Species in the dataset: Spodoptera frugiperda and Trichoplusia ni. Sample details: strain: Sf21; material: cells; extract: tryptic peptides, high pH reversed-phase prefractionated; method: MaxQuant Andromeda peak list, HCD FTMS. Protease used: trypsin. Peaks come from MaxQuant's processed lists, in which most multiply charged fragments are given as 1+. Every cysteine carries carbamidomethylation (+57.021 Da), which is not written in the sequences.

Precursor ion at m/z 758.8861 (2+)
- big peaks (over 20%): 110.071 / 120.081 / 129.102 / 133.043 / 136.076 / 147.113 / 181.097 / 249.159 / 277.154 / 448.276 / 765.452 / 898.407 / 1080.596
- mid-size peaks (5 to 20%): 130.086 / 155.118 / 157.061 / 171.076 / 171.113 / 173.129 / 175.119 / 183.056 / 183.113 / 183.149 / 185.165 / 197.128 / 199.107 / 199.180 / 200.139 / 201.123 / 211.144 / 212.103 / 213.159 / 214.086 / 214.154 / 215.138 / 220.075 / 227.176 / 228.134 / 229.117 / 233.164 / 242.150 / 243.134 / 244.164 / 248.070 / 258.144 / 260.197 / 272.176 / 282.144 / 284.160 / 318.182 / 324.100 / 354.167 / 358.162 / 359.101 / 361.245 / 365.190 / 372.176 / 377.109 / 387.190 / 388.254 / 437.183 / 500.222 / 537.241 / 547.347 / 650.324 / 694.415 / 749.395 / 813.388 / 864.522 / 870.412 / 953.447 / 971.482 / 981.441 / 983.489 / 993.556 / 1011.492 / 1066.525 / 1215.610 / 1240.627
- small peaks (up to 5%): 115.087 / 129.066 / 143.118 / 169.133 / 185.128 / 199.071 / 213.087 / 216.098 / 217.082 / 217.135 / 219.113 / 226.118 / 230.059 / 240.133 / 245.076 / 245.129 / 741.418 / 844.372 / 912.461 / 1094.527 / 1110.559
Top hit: IYCSEVAFVSTLK
Reliability: confident, 99%
PTMs: only the fixed ones | Chemical formula: C69H109N15O21S | Error: -4.4 ppm | Matched intensity: 44% | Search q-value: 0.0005 | Measured neutral mass: 1515.758 Da
Peak assignments: 136.076 = Imm-Y, 249.159 = a2+, 120.081 = Imm-F, 133.043 = Imm-C(cam), 129.102 = y1-H2O+, 448.276 = y4+, 147.113 = y1+, 277.154 = b2+, 765.452 = y7+, 1080.596 = y10+, 1240.627 = y11+, 864.522 = y8+, 694.415 = y6+, 130.086 = y1-NH3+, 260.197 = y2+, 547.347 = y5+, 993.556 = y9+, 361.245 = y3+, 437.183 = b3+, 318.182 = int VAF, 387.190 = int SEVA